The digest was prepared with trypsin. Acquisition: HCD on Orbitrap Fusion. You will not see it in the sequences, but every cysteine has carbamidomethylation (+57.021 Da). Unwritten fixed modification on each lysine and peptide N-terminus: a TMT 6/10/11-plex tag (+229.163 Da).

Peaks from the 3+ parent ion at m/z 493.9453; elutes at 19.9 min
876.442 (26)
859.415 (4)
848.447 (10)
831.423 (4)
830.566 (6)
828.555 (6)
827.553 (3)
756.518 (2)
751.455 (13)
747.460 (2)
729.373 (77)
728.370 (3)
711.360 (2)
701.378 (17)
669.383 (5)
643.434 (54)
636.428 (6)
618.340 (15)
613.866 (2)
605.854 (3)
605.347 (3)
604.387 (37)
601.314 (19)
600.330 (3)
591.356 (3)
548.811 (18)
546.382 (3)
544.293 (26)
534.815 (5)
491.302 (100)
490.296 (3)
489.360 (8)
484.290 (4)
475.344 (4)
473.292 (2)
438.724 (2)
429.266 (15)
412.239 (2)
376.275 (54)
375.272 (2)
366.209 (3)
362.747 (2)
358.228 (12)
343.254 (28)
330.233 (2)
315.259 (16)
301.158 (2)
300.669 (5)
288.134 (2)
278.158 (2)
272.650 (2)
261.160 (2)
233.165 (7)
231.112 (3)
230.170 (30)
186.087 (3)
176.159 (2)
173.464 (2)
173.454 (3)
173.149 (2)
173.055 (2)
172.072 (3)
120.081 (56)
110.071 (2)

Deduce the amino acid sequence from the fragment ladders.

The precursor ion at m/z 493.9453 carries charge 3+, so its neutral mass is 1478.814 Da.

y series, read from the C-terminus, starting from water plus a proton (19.018):
y1 376.275: +357.257 = K(+229.16)
y2 491.302: +115.027 = D
y3 604.387: +113.085 = L/I
y4 751.455: +147.068 = F
The gap from the last y ion to the whole peptide (MH+) is 728.37, which corresponds to a gap (residues unknown)

b series, N-terminal end first, starting from the mass of a proton (1.007):
b1 358.228: +357.221 = Q with the terminal +229.16
b2 429.266: +71.038 = A
b3 544.293: +115.027 = tentatively D
b4 601.314: +57.021 = G
b5 729.373: +128.059 = Q
b6 876.442: +147.069 = F
Taking water and the last b ion from MH+ leaves 585.37 = a gap (residues unknown)

Combined: QA<gap 115.027>GQFLDK. These steps give only the mass of each gap. Each L may be isoleucine.

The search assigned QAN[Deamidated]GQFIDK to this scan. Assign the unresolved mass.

115.027 Da is N[Deamidated], whose residues add up to 115.027.
The peptide's calculated mass is 1478.813 Da.

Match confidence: 99%
Explained peaks:
120.081	immonium F
173.055	int N[Deamidated]G
186.087	int GQ
230.170	whole tag
233.165	int FI-CO
261.160	int FI
330.233	a1
358.228	b1
376.275	y1
412.239	b2-NH3
429.266	b2
473.292	y2-H2O
491.302	y2
544.293	b3
601.314	b4
604.387	y3
701.378	a5
711.360	b5-H2O
729.373	b5
751.455	y4
848.447	a6
859.415	b6-NH3
876.442	b6